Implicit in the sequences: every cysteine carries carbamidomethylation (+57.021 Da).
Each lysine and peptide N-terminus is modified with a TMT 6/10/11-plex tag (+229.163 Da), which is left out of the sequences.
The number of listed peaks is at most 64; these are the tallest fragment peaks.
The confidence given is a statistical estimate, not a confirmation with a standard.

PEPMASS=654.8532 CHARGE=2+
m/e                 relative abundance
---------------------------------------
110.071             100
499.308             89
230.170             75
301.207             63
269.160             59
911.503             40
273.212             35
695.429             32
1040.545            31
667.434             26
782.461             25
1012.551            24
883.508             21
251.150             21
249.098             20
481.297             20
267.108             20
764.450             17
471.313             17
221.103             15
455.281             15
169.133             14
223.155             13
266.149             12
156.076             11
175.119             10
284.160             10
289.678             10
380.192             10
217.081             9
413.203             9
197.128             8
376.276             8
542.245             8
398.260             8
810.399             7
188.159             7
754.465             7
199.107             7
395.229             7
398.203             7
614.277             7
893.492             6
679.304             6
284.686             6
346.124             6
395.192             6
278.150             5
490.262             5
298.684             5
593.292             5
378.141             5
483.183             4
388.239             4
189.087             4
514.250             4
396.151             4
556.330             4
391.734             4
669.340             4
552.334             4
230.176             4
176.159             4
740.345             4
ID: APTPVSEEHL [0.99]
PTMs: only the fixed ones
Chemical formula: C55[13C]4H94N13[15N]O19
Calculated monoisotopic mass: 1307.6924 Da
Mass error: -0.4 ppm
Share of listed intensity explained: 85%
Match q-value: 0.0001
Assignments: 110.071 = H immonium | 169.133 = internal PV-CO | 189.087 = internal SE-CO | 197.128 = internal PV | 199.107 = internal PT | 217.081 = internal SE | 230.170 = cleaved tag | 249.098 = internal EH-H2O | 251.150 = y2-H2O | 266.149 = internal PVS-H2O | 267.108 = internal EH | 269.160 = y2 | 273.212 = a1 | 284.160 = internal PVS | 301.207 = b1 | 346.124 = internal SEE | 378.141 = internal EEH-H2O | 380.192 = y3-H2O | 395.229 = internal PTPV | 396.151 = internal EEH | 398.203 = y3 | 398.260 = b2 | 413.203 = internal PVSE | 471.313 = a3 | 481.297 = b3-H2O | 483.183 = internal SEEH | 499.308 = b3 | 542.245 = internal PVSEE | 614.277 = y5 | 667.434 = a5 | 679.304 = internal PVSEEH | 695.429 = b5 | 754.465 = a6 | 764.450 = b6-H2O | 782.461 = b6 | 810.399 = y7 | 883.508 = a7 | 893.492 = b7-H2O | 911.503 = b7 | 1012.551 = a8 | 1040.545 = b8

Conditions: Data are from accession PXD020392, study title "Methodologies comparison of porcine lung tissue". Species: Sus scrofa domesticus. Sample conditions: material: lung tissue; tmt mix: control and hydrogen sulfide inhalation lung samples; fraction: fraction 4. Peptides were produced with trypsin as the protease. Precursors were fragmented using HCD; instrument: Orbitrap Fusion Lumos.